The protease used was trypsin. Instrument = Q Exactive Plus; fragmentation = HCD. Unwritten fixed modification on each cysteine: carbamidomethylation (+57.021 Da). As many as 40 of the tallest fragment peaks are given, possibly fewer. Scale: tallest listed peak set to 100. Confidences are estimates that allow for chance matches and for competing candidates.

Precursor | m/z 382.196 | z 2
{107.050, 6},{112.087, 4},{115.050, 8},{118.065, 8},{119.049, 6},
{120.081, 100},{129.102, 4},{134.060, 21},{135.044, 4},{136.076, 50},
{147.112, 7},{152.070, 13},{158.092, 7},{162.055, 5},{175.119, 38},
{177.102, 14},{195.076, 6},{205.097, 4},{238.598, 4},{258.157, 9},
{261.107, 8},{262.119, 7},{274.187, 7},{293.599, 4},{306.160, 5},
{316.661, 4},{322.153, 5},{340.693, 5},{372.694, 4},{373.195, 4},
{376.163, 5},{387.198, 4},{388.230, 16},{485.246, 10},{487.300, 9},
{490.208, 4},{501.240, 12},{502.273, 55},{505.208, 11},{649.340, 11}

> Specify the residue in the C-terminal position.
R = arginine.

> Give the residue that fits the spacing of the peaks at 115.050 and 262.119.
The gap equals 147.069 and corresponds to phenylalanine (F), which has a residue mass of 147.068.

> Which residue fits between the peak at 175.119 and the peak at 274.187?
Taking the difference yields 99.068, in agreement with valine (V), residue mass 99.068.

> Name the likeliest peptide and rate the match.
GGFNNVR
Assignment confidence: 0.99
Also possible: none in contention

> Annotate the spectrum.
112.087 (Imm-R-NH3), 115.050 (b2), 120.081 (Imm-F), 158.092 (y1-NH3), 175.119 (y1), 177.102 (int. GF-CO), 205.097 (int. GF), 262.119 (b3), 274.187 (y2), 316.661 (y5-NH3 2+), 373.195 (prec-H2O 2+), 376.163 (b4), 388.230 (y3), 485.246 (y4-NH3), 490.208 (b5), 502.273 (y4), 649.340 (y5)

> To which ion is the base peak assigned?
At m/z 120.081: Imm-F, corresponding to the immonium ion of phenylalanine.

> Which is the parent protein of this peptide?
Rhodanese domain-containing protein (AXG93_4689s1200, A0A176WL94), residues 204 to 210.

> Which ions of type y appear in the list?
y1, y2, y3, y4 and y5.